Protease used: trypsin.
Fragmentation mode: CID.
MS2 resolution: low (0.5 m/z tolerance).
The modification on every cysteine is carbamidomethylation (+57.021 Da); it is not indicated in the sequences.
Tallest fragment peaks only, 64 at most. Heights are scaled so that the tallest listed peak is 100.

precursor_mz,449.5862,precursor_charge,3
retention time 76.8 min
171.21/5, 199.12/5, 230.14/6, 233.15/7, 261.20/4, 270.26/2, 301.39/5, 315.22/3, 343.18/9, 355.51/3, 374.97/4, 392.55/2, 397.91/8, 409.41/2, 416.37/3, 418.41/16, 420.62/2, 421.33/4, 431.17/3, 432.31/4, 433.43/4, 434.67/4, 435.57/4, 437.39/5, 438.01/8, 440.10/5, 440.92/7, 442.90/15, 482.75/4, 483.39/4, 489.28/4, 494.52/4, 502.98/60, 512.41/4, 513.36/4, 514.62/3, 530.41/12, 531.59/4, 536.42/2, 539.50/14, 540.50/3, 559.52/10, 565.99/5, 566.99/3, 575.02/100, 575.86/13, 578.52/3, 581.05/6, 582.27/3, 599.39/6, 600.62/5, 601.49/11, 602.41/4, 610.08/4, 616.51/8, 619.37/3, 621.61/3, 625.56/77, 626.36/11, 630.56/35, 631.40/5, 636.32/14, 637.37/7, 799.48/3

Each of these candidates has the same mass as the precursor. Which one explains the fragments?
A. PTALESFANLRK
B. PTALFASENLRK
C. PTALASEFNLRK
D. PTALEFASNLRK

Chosen: A (PTALESFANLRK).

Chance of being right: 0.99
Annotation:
416.37,y3
530.41,y4
601.49,y5
418.41,y7²⁺
539.50,y9²⁺
575.02,y10²⁺
625.56,y11²⁺
199.12,b2
270.26,b3
599.39,b6
616.51,y11-H2O²⁺
171.21,a2
531.59,y4 isotope
602.41,y5 isotope